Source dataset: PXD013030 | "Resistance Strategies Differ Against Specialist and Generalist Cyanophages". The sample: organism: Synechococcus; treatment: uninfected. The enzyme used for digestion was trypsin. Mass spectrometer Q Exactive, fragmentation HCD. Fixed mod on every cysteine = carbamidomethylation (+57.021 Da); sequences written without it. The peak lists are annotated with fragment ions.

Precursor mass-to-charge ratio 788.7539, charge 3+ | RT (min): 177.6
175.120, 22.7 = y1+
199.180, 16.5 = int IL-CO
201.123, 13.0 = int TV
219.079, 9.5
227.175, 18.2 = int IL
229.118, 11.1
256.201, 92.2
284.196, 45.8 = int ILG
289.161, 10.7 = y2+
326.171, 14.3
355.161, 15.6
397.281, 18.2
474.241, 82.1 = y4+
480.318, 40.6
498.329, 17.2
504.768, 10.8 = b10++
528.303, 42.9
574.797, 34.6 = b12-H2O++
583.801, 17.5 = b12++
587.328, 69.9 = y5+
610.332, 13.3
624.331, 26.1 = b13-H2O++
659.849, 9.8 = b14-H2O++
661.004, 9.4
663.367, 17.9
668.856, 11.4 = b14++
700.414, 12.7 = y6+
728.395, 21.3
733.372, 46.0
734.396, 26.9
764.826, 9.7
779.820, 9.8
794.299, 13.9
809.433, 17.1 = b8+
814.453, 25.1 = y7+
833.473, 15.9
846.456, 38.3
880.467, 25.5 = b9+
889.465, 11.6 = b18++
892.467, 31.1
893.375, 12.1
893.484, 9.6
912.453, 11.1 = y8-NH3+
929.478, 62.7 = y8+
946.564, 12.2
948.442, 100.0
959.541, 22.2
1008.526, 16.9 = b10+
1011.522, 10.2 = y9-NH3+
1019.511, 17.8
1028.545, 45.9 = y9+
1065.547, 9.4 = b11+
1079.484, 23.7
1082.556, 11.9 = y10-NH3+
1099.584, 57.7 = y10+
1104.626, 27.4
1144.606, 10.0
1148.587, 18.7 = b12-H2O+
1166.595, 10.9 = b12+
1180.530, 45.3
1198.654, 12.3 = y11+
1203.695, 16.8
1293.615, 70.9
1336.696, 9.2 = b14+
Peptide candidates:
* LMLAHTAAAQGTVAVDNILGQNR [near certain]
Mods: none | Chemical formula: C100H170N32O32S | Calculated monoisotopic mass: 2363.2380 Da | Mass error: +0.8 ppm | Explained intensity: 46% | Neutral mass: 2363.240 Da